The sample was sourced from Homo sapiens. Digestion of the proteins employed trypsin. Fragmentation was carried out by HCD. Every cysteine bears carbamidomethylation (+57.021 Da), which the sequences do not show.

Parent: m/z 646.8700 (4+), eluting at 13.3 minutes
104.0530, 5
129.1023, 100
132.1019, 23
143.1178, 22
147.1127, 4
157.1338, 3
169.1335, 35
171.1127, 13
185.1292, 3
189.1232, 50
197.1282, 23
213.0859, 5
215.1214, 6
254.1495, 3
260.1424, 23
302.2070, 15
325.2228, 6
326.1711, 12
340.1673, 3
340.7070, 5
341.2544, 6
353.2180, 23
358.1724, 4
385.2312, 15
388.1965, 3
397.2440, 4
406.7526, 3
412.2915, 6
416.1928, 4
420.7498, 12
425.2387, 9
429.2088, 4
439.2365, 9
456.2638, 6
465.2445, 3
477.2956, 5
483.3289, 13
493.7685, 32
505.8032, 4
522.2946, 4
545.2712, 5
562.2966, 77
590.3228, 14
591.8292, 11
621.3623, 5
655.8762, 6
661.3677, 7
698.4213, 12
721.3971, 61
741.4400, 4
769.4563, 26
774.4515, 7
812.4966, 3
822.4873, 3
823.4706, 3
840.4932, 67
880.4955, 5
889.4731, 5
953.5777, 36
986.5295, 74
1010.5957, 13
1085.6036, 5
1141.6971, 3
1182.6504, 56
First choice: (+42.01)-DRQHLPLIKMKPVPDLVPGNFK
Confidence: fairly high
Other candidates: -
Chemical formula: C119H194N32O30S
Precursor error: +5.8 ppm
Explained intensity: 49%
Protein's organism: Homo sapiens
Neutral mass: 2583.451 Da
Annotated peaks:
104.0530, 5 (imm. M)
129.1023, 100 (y1-H2O)
132.1019, 23 (n/a)
143.1178, 22 (n/a)
147.1127, 4 (y1)
157.1338, 3 (n/a)
169.1335, 35 (n/a)
171.1127, 13 (n/a)
185.1292, 3 (n/a)
189.1232, 50 (n/a)
197.1282, 23 (n/a)
213.0859, 5 (n/a)
215.1214, 6 (n/a)
254.1495, 3 (internal VPG)
260.1424, 23 (n/a)
302.2070, 15 (n/a)
325.2228, 6 (internal KPV)
326.1711, 12 (internal PDL)
340.1673, 3 (n/a)
340.7070, 5 (n/a)
341.2544, 6 (n/a)
353.2180, 23 (n/a)
358.1724, 4 (n/a)
385.2312, 15 (n/a)
388.1965, 3 (n/a)
397.2440, 4 (n/a)
406.7526, 3 (n/a)
412.2915, 6 (n/a)
416.1928, 4 (internal PGNF)
420.7498, 12 (n/a)
425.2387, 9 (internal VPDL)
429.2088, 4 (n/a)
439.2365, 9 (n/a)
456.2638, 6 (internal MKPV)
465.2445, 3 (y4)
477.2956, 5 (n/a)
483.3289, 13 (n/a)
493.7685, 32 (y9 2+)
505.8032, 4 (n/a)
522.2946, 4 (internal PVPDL)
545.2712, 5 (y5-NH3)
562.2966, 77 (y5)
590.3228, 14 (n/a)
591.8292, 11 (y11 2+)
621.3623, 5 (internal PVPDLV)
655.8762, 6 (y12 2+)
661.3677, 7 (y6)
698.4213, 12 (n/a)
721.3971, 61 (y13 2+)
741.4400, 4 (n/a)
769.4563, 26 (n/a)
774.4515, 7 (y7)
812.4966, 3 (n/a)
822.4873, 3 (n/a)
823.4706, 3 (n/a)
840.4932, 67 (n/a)
880.4955, 5 (n/a)
889.4731, 5 (y8)
953.5777, 36 (n/a)
986.5295, 74 (y9)
1010.5957, 13 (n/a)
1085.6036, 5 (y10)
1141.6971, 3 (n/a)
1182.6504, 56 (y11)